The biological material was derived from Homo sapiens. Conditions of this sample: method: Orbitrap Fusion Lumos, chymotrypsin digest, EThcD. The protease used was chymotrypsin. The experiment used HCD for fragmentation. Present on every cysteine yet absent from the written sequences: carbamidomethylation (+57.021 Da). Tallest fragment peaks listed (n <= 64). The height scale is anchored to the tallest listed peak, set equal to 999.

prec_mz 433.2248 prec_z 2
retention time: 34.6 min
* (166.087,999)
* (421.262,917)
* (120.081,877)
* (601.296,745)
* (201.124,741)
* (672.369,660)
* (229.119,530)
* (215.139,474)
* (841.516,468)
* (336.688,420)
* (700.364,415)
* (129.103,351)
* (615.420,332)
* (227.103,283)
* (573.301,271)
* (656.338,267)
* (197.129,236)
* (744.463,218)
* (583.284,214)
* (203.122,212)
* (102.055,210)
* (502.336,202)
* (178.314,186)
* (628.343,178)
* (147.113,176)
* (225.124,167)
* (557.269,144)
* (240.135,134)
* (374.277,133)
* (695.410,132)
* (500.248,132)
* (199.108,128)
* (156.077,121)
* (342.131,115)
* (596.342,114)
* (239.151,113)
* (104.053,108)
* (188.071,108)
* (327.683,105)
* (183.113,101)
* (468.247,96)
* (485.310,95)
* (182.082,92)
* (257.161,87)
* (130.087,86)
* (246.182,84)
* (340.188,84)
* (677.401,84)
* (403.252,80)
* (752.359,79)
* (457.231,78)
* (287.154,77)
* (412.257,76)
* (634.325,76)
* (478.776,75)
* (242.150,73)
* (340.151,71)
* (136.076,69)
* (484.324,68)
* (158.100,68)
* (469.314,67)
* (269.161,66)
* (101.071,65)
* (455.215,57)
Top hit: LDRDTVF
Confidence: probable, 95%
Competing matches: none close
PTMs: none
Monoisotopic mass: 864.4341 Da
Share of listed intensity explained: 40%
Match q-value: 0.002
Measured neutral mass: 864.435 Da
Termini: one end was not made by the enzyme
Peak labels:
imm(F) 120.081
y1 166.087
a2 201.124
b2 229.119
b4 500.248
a5 573.301
b5-H2O 583.284
b5 601.296
a6 672.369
b6 700.364
y6 752.359